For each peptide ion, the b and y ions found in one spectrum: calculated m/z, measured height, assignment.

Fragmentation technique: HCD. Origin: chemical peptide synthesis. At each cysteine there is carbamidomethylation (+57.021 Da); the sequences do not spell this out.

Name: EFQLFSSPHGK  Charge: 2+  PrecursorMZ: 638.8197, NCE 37
147.113	120	y1
204.134	230	y2
277.118	170	b2
341.193	410	y3
405.177	270	b3
438.246	839	y4
525.278	190	y5
612.310	659	y6
759.378	999	y7
872.462	529	y8
1000.521	90	y9

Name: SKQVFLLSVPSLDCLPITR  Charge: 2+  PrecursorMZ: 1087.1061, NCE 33
175.119	60	y1
216.134	70	b2
344.193	130	b3
443.261	150	b4
486.303	90	y4
590.330	80	b5
599.388	10	y5
703.414	120	b6
759.418	180	y6
816.498	110	b7
874.445	20	y7
903.530	80	b8
1002.598	80	b9
1074.561	30	y9
1171.614	999	y10
1270.682	160	y11
1357.714	400	y12
1470.798	180	y13
1583.883	60	y14
1730.951	50	y15

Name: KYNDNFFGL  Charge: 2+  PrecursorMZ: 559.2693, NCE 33
132.102	779	y1
189.123	999	y2
336.192	120	y3
391.677	30	b6 2+
406.208	40	b3
521.235	100	b4
635.278	250	b5
782.347	509	b6
929.415	160	b7
986.437	110	b8

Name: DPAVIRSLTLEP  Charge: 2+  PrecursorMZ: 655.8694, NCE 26
116.071	999	y1
213.087	80	b2
245.113	90	y2
284.124	270	b3
358.197	20	y3
383.193	200	b4
426.751	20	b8 2+
459.245	20	y4
477.274	170	b9 2+
496.277	40	b5
533.816	150	b10 2+
598.338	370	b11 2+
652.378	50	b6
739.410	20	b7
815.462	40	y7
852.494	200	b8
928.546	170	y8
953.541	220	b9
1027.615	50	y9
1066.625	440	b10
1098.652	30	y10
1195.668	889	b11

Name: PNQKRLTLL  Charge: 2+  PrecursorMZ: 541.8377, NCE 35
132.102	470	y1
212.103	669	b2
245.186	270	y2
340.162	170	b3
419.748	330	b7 2+
476.290	699	b8 2+
493.311	480	y8 2+
615.419	340	y5
624.358	140	b5
737.442	130	b6
743.514	579	y6
838.489	240	b7
871.572	989	y7
985.615	999	y8

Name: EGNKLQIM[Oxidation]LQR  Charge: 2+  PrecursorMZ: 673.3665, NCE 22
175.119	434	y1
301.114	87	b3
303.178	174	y2
416.262	130	y3
429.209	304	b4
523.313	261	y8 2+
542.293	434	b5
563.297	391	y4
580.334	261	y9 2+
608.845	869	y10 2+
670.352	261	b6
676.381	478	y5
783.436	174	b7
804.440	956	y6
917.524	999	y7
930.471	87	b8
1171.614	217	b10

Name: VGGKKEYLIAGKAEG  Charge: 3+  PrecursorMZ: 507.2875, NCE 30
157.097	100	b2
266.640	20	y6 2+
276.119	20	y3
323.182	90	y7 2+
342.214	20	b4
381.711	30	b7 2+
404.214	70	y4
438.253	230	b8 2+
461.235	420	y5
494.795	130	b9 2+
530.313	30	b10 2+
532.273	999	y6
558.824	30	b11 2+
589.824	20	y11 2+
599.351	20	b6
622.872	20	b12 2+
645.357	470	y7
658.390	30	b13 2+
682.383	60	y13 2+
710.893	300	y14 2+
722.912	20	b14 2+
758.441	60	y8
762.414	130	b7
875.499	280	b8
988.583	20	b9

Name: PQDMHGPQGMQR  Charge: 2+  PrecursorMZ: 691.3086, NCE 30
175.119	120	y1
226.119	150	b2
303.178	20	y2
341.146	460	b3
455.719	110	y8 2+
472.186	190	b4
491.239	70	y4
521.240	90	y9 2+
578.753	210	y10 2+
609.245	300	b5
642.782	160	y11 2+
666.266	140	b6
716.351	330	y6
773.372	999	y7
891.378	30	b8
910.431	460	y8
1041.472	190	y9
1156.499	250	y10
1207.498	30	b11

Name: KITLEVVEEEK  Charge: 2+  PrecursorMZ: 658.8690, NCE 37
147.113	480	y1
242.186	320	b2
276.155	440	y2
343.234	120	b3
405.198	360	y3
456.318	40	b4
534.241	759	y4
585.361	80	b5
633.309	639	y5
684.429	200	b6
732.377	400	y6
783.497	80	b7
861.420	480	y7
912.540	40	b8
974.504	360	y8
1075.552	999	y9
1188.636	200	y10